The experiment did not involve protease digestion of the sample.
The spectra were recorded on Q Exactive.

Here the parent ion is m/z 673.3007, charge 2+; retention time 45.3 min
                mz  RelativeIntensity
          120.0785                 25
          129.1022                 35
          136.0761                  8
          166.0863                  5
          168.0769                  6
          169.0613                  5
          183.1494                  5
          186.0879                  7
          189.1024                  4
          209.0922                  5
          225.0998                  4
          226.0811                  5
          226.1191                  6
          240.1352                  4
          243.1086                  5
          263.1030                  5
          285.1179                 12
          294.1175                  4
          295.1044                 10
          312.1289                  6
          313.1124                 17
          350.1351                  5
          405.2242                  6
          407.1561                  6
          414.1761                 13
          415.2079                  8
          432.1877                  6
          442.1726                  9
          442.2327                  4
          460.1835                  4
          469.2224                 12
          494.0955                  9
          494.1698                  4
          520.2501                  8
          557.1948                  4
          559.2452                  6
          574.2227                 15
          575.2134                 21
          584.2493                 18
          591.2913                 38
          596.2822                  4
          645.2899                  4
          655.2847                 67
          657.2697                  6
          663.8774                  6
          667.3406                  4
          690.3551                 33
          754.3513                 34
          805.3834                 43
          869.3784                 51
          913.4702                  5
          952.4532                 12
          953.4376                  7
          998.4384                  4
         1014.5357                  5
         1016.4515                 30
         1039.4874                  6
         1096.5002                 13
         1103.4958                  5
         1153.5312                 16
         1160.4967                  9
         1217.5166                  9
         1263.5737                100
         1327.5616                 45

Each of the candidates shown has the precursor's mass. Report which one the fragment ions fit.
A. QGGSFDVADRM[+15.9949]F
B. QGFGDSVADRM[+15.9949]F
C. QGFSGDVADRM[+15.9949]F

(A)
b and y ions matched: 12 for A, 8 for B and 9 for C.

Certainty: very high
Annotation: y5+ (655.2847), y7+ (869.3784), y7-CH4SO+ (805.3834), y5-CH4SO+ (591.2913), y6+ (754.3513), y6-CH4SO+ (690.3551), y8+ (1016.4515), Imm-F (120.0785), b6-NH3+ (575.2134), y4+ (584.2493), b4-NH3+ (313.1124), y11-CH4SO+ (1153.5312), b6-H2O+ (574.2227), y10-CH4SO+ (1096.5002), y3+ (469.2224), y8-CH4SO+ (952.4532), y11+ (1217.5166), y10+ (1160.4967), y4-CH4SO+ (520.2501), b2+ (186.0879), y3-CH4SO+ (405.2242), y9-CH4SO+ (1039.4874), b2-H2O+ (168.0769), b4-H2O+ (312.1289), int. GSFD (407.1561), b2-NH3+ (169.0613), b3+ (243.1086), b3-NH3+ (226.0811), int. FD (263.1030), y9+ (1103.4958), y1+ (166.0863), int. SFD (350.1351), b5-NH3+ (460.1835), y8-H2O+ (998.4384), b3-H2O+ (225.0998)